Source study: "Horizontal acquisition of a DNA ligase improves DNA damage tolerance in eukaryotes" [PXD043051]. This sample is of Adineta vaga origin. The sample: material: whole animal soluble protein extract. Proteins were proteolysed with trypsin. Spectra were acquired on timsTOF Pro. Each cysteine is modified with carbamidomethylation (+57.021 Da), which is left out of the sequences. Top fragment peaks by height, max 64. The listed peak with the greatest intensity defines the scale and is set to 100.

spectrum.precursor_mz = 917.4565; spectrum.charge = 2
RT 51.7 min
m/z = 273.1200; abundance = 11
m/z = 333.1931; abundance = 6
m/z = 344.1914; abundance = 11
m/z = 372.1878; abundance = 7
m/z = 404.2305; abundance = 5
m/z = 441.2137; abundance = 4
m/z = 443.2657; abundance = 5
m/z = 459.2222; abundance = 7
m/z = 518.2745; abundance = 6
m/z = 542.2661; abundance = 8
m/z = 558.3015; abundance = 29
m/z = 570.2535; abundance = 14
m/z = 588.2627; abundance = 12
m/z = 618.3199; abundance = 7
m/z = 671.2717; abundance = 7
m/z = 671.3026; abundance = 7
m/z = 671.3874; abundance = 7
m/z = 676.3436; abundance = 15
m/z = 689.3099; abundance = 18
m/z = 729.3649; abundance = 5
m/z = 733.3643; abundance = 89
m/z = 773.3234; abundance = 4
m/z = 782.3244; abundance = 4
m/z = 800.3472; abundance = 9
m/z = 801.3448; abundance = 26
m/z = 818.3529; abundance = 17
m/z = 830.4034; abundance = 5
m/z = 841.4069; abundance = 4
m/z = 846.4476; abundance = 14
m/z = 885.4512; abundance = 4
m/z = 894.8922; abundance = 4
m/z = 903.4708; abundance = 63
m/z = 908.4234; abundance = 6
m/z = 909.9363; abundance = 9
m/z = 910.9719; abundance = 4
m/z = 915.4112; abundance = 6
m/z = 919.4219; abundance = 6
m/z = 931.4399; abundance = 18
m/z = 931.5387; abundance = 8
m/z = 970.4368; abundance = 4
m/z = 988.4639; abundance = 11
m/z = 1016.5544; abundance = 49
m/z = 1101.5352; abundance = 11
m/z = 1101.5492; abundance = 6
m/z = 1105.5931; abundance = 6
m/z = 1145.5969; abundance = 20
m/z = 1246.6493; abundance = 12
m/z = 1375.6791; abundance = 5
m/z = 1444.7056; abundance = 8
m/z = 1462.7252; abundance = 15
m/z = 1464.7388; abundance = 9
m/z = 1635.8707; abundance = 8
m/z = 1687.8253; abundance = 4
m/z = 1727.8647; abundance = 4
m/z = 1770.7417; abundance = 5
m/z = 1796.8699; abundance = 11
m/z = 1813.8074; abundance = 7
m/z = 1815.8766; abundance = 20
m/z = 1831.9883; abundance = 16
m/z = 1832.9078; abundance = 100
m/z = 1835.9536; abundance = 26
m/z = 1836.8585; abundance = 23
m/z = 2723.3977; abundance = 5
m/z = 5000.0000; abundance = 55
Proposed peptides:
  ASNVSETELGIGGTNAWK: secure
Mass error: +4.4 ppm | Neutral mass: 1832.898 Da
Ions assigned: b3 = 273.1200, y2 = 333.1931, a4 = 344.1914, b4 = 372.1878, y3 = 404.2305, b5-H2O = 441.2137, b5 = 459.2222, y4 = 518.2745, b6-H2O = 570.2535, b6 = 588.2627, b7-H2O = 671.3026, y6 = 676.3436, b7 = 689.3099, y7 = 733.3643, b8-H2O = 800.3472, b8 = 818.3529, y8 = 846.4476, y9-H2O = 885.4512, y9 = 903.4708, b9 = 931.4399, b10-H2O = 970.4368, b10 = 988.4639, y10 = 1016.5544, b11 = 1101.5492, y11 = 1145.5969, y12 = 1246.6493, y13 = 1375.6791, y14-H2O = 1444.7056, y14 = 1462.7252